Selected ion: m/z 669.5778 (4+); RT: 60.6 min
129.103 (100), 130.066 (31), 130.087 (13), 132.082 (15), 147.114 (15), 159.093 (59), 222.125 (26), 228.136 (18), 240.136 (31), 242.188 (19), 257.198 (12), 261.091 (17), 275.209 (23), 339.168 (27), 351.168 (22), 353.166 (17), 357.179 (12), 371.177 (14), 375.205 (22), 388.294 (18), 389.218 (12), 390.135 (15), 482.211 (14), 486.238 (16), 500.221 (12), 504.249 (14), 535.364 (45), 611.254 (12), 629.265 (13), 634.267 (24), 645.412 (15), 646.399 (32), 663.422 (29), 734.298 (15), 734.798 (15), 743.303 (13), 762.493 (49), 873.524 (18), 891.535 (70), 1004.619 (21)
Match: [-17.0265]-QKMEEMQQHNMSWIEVQFLKK
Match probability: 99%
Theoretical neutral mass: 2674.2706 Da; Bonds covered: 14 of 20
What each peak is:
y1-18 129.103
y1-17 130.087
y1 147.114
Imm-W 159.093
b2-18 222.125
int. VQ 228.136
b2 240.136
int. LK 242.188
y2-18 257.198
int. ME 261.091
y2 275.209
int. EVQ-18 339.168
b3-18 353.166
int. EVQ 357.179
b3 371.177
int. VQF 375.205
y3 388.294
int. QFL 389.218
int. MEE 390.135
b4-18 482.211
b4 500.221
int. EVQF 504.249
y4 535.364
b5-18 611.254
b5 629.265
b10^2 634.267
y5-17 646.399
y5 663.422
b12-18^2 734.298
b12-18^2 13C 734.798
b12^2 743.303
y6 762.493
y7-18 873.524
y7 891.535
y8 1004.619

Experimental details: The material is from Homo sapiens. The protease used was trypsin. The peptide ions were fragmented by HCD.